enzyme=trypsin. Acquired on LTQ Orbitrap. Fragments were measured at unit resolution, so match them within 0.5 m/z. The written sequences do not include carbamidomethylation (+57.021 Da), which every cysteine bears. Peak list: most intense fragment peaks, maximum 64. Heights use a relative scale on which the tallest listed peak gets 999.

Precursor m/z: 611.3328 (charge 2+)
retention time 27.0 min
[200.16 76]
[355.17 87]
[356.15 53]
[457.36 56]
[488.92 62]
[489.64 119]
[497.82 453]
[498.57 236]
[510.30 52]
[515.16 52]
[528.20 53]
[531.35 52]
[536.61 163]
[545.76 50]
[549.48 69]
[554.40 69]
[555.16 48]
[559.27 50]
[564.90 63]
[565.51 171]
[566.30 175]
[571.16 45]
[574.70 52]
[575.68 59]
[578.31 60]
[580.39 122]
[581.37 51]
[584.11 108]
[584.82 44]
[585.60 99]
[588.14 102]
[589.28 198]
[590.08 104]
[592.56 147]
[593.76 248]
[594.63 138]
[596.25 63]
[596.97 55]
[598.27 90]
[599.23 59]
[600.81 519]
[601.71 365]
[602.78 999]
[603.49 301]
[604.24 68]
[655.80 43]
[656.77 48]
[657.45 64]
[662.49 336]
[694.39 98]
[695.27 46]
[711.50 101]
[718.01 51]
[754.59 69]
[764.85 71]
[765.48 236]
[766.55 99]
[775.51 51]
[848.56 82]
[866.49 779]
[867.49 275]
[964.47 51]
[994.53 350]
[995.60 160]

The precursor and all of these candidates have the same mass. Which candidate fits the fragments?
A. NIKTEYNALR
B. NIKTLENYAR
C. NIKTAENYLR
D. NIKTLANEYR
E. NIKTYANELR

Best fit: C

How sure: confident, 99%
Ions assigned:
ion	m/z
p-18^2	602.78
y7	866.49
y8^2	497.82
y8	994.53
y7 13C	867.49
y6	765.48
y4	565.51
y8 13C	995.60
y6 13C	766.55
y5	694.39
y7-18	848.56
a2	200.16
y9^2	554.40
b6	657.45
b4	457.36
b5	528.20
b5-18	510.30
y5 13C	695.27